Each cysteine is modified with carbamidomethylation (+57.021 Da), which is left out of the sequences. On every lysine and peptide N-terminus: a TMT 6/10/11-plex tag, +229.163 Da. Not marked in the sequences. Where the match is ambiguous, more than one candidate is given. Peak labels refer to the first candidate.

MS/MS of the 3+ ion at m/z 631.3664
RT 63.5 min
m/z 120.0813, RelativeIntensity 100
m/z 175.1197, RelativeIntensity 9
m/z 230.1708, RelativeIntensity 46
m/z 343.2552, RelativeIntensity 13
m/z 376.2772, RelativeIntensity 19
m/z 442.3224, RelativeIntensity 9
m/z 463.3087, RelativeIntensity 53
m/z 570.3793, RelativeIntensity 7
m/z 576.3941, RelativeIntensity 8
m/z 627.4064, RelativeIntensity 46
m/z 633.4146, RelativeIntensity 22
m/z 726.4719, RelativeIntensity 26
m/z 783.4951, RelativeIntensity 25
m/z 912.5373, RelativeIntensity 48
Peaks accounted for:
120.0813  Imm-F
463.3087  y2
912.5373  b8
230.1708  tag ion
627.4064  b5
726.4719  b6
783.4951  b7
633.4146  y4
376.2772  y1
343.2552  b1
442.3224  b2
576.3941  y3
570.3793  b4
Candidate: IVAGGVGEFEAGISK [0.99]
PTMs: only the fixed ones; Chemical formula: C80[13C]8H144N18[15N]2O25; Calculated monoisotopic mass: 1891.0821 Da; Error: -2.5 ppm; Share of listed intensity explained: 98%; Backbone bonds with an ion: 11 of 14; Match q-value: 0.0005; Source protein: Elongation factor 1-alpha (eef1a, Q92005); Residues: 115-129; Taxon: Danio rerio; Cleavage: one end was not made by the enzyme; Order not fixed by the main ion series: A3-G4, F9-A11

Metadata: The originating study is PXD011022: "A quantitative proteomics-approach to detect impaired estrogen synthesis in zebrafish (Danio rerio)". Organism of origin: Danio rerio. Conditions of this sample: material: testis; time: 21 days exposure. Digestion enzyme: trypsin. MS used: Q Exactive.